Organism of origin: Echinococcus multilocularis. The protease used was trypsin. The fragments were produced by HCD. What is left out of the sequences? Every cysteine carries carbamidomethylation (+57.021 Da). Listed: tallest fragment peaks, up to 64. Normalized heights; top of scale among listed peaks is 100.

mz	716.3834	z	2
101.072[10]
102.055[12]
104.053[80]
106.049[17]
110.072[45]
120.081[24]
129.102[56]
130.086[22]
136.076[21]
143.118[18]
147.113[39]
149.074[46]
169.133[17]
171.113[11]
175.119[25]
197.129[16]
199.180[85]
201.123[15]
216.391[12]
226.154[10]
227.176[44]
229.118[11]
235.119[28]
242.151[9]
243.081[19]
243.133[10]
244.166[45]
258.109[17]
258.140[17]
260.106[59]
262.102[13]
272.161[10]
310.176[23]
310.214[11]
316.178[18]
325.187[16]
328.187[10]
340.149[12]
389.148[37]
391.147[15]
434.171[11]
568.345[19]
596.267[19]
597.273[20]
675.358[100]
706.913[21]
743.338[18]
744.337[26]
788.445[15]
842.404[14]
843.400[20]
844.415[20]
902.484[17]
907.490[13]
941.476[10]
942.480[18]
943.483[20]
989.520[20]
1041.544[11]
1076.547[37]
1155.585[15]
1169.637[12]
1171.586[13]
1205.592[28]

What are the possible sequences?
{"LLESSNLPNAAFR": "very strong, 99%"}

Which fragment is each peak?
y1+ 175.119; y6+ 675.358; y7+ 788.445; y8+ 902.484; y9+ 989.520; y10+ 1076.547; y11+ 1205.592; b2+ 227.176; a2+ 199.180; internal NLP 325.187; imm(E) 102.055; imm(F) 120.081
Probable co-eluting peptide: MQEVVVFGNDYK (2+), giving y1+ 147.113; b2+ 260.106; y2+ 310.176; b3+ 389.148; y5+ 596.267; y6+ 743.338; y7+ 842.404; y8+ 941.476